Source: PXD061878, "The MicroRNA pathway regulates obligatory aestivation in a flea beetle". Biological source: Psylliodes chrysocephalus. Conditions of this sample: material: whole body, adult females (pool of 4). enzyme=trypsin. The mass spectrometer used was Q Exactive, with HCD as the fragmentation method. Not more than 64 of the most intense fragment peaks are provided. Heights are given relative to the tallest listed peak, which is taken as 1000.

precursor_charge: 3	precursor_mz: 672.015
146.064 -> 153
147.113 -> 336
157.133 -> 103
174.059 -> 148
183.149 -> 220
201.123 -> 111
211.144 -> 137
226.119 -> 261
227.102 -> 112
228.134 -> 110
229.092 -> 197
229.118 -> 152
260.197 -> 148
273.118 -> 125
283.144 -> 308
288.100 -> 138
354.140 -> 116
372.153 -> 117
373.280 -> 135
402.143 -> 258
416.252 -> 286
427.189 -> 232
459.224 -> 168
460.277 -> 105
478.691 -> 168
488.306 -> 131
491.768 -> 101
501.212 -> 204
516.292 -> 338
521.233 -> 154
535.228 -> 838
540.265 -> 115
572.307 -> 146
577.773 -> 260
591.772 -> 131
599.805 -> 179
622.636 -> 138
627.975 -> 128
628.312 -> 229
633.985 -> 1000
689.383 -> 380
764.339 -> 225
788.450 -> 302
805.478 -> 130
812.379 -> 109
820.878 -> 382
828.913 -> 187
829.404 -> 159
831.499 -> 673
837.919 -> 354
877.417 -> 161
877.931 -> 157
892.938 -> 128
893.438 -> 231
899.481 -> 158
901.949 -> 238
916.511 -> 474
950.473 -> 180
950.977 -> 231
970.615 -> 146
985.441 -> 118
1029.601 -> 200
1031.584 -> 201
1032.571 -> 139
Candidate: [+42.0106]-MNNVEQNLLQVTQAIEK [almost certain]
Molecular formula: C85H144N24O30S
Bond coverage: 10 of 16
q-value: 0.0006
Organism: Psylliodes chrysocephalus
Precursor neutral mass: 2013.023 Da
Order not fixed by the main ion series: E5-L8, T12-Q13, A14-E16
Peaks accounted for:
* 147.113 = y1
* 460.277 = y4
* 689.383 = y6
* 788.450 = y7
* 916.511 = y8
* 1029.601 = y9
* 174.059 = b1
* 288.100 = b2
* 402.143 = b3
* 501.212 = b4
* 985.441 = b8
* 899.481 = y8-NH3
* 146.064 = a1
* 354.140 = internal EQN-H2O
* 372.153 = internal EQN